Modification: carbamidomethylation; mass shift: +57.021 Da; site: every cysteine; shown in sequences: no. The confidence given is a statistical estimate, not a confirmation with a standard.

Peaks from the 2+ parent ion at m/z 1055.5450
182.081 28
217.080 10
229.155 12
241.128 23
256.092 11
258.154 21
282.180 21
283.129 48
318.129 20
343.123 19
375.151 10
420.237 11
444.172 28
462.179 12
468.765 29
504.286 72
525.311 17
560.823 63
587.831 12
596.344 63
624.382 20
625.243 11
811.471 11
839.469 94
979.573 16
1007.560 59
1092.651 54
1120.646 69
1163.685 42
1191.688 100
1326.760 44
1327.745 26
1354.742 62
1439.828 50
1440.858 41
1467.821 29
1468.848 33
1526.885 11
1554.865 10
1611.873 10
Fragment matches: 182.081 (y1 +Y); 283.129 (y2 +T); 258.154 (b2 +TR); 525.311 (b5 +PVA); 624.382 (b6 +V); 839.469 (b8 +TN); 1007.560 (b10 +PA); 504.286 (b10++); 1120.646 (b11 +L); 560.823 (b11++); 1191.688 (b12 +A); 596.344 (b12++); 1354.742 (b13 +Y); 1467.821 (b14 +L); 1554.865 (b15 +S); 1611.873 (b16 +G); 625.243 (y6-H2O); 241.128 (b2-NH3); 587.831 (b12-NH3++); 811.471 (a8); 979.573 (a10); 1092.651 (a11); 1163.685 (a12); 1326.760 (a13); 1439.828 (a14); 217.080 (internal SE); 282.180 (internal PAL); 318.129 (internal SET); 375.151 (internal GSET); 1327.745 (a13 iso1); 1468.848 (b14 iso1)
Ranked matches:
1) TRPVAVTNPALAYLSGSETY [confident, 99%]
Precursor error: +0.6 ppm
Observed mass: 2109.075 Da
Stretches of unproven order: T1-R2, P3-A5, T7-N8, P9-A10, S17-E18

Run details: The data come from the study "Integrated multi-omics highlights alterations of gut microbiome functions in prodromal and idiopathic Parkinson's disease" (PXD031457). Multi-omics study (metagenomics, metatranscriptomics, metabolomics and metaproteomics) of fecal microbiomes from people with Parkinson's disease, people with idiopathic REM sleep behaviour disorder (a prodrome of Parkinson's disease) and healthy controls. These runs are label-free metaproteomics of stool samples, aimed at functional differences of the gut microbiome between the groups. Sample conditions: organism: human gut metagenome; material: feces. The peptides come from proteins digested with trypsin. The instrument was Q Exactive HF.